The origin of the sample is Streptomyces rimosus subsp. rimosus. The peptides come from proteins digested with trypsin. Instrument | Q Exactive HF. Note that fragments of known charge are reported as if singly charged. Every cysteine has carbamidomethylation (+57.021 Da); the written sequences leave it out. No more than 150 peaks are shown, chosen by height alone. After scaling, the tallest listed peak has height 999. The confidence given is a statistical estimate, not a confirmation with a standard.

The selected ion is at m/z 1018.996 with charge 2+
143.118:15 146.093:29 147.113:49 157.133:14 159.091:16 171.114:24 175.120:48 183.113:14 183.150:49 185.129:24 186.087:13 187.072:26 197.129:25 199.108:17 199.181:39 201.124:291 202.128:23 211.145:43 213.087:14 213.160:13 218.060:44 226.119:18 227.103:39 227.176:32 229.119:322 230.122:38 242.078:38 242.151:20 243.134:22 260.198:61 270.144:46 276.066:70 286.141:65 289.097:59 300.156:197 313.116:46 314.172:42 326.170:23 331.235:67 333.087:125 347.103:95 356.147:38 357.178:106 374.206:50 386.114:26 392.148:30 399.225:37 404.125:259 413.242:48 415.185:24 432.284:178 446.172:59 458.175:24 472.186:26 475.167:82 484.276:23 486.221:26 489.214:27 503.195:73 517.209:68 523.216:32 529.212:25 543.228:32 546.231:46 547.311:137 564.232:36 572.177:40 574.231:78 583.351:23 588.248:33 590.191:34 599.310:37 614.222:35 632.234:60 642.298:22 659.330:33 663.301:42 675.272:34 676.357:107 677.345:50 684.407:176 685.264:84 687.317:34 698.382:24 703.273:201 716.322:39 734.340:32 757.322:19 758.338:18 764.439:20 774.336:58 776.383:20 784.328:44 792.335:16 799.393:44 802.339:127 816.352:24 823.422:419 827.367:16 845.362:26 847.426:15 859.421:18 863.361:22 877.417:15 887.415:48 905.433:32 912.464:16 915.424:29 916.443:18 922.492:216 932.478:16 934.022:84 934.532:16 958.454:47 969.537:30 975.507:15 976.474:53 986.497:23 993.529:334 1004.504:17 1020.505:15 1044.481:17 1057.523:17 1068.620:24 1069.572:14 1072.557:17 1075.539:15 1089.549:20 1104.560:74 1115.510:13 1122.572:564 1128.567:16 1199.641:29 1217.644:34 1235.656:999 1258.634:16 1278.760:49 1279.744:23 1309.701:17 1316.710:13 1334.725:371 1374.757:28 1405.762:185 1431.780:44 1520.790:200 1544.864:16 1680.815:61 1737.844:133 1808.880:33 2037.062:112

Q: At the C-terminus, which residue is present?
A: K, lysine.

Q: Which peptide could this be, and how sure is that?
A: DLAGCDAVIEAVFEDTALK
Probability: 99%
Alternative assignments: nothing close

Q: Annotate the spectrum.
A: y11 (1235.656); y10 (1122.572); y7 (823.422); y12 (1334.725); y9 (993.529); b2 (229.119); a2 (201.124); int(AGCD) (404.125); y8 (922.492); b7 (703.273); y14 (1520.790); b3 (300.156); y13 (1405.762); y4 (432.284); y5 (547.311); y16 (1737.844); b8 (802.339); int(GCD) (333.087); y6 (676.357); b4 (357.178); int(CDA) (347.103); b7-18 (685.264); y10-18 (1104.560); int(CD) (276.066); b5 (517.209); y3 (331.235); int(DAV) (286.141); y2 (260.198); y15 (1680.815); b6 (632.234); int(CDAV) (446.172); int(AGC) (289.097); y1 (147.113); int(AVIE) (413.242); b8-18 (784.328); int(GC) (218.060); int(IEA) (314.172); b2 iso1 (230.122); int(DAVI) (399.225); b6-18 (614.222); y11-18 (1217.644); y17 (1808.880); y6-17 (659.330); int(FED) (392.148); b9 (915.424); a5 (489.214); int(DA) (187.072); int(AV) (171.114); int(LA) (185.129); a2 iso1 (202.128); int(IE) (243.134); int(LAG) (242.151); int(AV-28) (143.118); int(LA-28) (157.133); b11 (1115.510); y12-18 (1316.710); int(VI) (213.160)

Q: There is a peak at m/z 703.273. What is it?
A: The peak at m/z 703.273 is assigned to b7, which represents the first 7 residues (DLAGCDA), charge 1+.

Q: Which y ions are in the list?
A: y1, y2, y3, y4, y5, y6, y7, y8, y9, y10, y11, y12, y13, y14, y15, y16 and y17.

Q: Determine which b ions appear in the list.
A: b2, b3, b4, b5, b6, b7, b8, b9 and b11.